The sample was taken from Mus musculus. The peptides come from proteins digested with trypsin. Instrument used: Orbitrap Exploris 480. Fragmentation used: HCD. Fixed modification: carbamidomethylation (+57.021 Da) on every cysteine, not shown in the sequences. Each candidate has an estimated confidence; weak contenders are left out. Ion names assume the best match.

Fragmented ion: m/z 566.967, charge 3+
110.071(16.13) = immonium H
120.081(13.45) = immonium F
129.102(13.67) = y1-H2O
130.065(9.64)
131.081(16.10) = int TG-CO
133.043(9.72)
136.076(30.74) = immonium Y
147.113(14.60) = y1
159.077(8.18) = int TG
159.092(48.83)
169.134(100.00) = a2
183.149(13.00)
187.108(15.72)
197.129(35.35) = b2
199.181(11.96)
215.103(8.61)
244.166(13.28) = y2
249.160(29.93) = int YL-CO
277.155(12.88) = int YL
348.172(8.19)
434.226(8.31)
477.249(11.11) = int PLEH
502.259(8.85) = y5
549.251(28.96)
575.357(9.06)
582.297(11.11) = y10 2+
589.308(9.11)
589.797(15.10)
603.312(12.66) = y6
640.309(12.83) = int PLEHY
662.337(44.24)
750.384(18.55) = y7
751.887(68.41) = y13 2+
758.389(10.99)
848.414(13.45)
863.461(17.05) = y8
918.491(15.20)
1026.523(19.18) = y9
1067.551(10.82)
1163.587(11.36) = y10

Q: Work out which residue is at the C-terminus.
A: Lysine, K.

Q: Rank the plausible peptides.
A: PVPLEHYLFTGNSPK, probability 0.99

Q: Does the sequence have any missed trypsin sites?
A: Zero missed sites.

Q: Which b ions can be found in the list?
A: b2.

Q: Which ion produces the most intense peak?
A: That peak, m/z 169.134, is a2: the first 2 residues (PV), charge 1+, minus CO.

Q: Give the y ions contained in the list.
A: y1, y2, y5, y6, y7, y8, y9, y10 and y13.